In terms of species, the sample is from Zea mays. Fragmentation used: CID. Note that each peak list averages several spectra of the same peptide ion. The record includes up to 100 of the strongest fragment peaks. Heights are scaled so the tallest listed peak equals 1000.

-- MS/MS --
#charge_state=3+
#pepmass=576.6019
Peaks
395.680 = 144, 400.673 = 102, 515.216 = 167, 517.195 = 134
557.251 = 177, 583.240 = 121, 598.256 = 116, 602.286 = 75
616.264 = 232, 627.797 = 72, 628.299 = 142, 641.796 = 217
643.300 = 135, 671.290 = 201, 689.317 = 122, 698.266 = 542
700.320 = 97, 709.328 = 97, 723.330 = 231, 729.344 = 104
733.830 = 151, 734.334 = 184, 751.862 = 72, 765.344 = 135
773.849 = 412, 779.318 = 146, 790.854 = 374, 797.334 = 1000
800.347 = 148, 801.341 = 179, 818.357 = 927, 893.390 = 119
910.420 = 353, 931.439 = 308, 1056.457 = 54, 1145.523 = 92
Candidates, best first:
1) FNKPDSEIVDHYTY [0.99]
PTMs: none
Formula: C79H110N18O26
Theoretical neutral mass: 1726.7839 Da
Share of listed intensity explained: 78%
Cleavages seen: 11 of 13
Taxon: Zea mays
Peaks accounted for: [(400.67, "b7-H2O++"), (515.22, "internal VDHY"), (517.20, "internal DHYT"), (583.24, "y4"), (602.29, "b5"), (641.80, "b11++"), (689.32, "b6"), (698.27, "y5"), (723.33, "b12++"), (733.83, "y12++"), (734.33, "y12++ iso1"), (765.34, "b13-NH3++"), (773.85, "b13++"), (779.32, "y6-H2O"), (790.85, "y13++"), (797.33, "y6"), (800.35, "b7-H2O"), (801.34, "b7-NH3"), (818.36, "b7"), (910.42, "y7"), (931.44, "b8"), (1145.52, "b10")]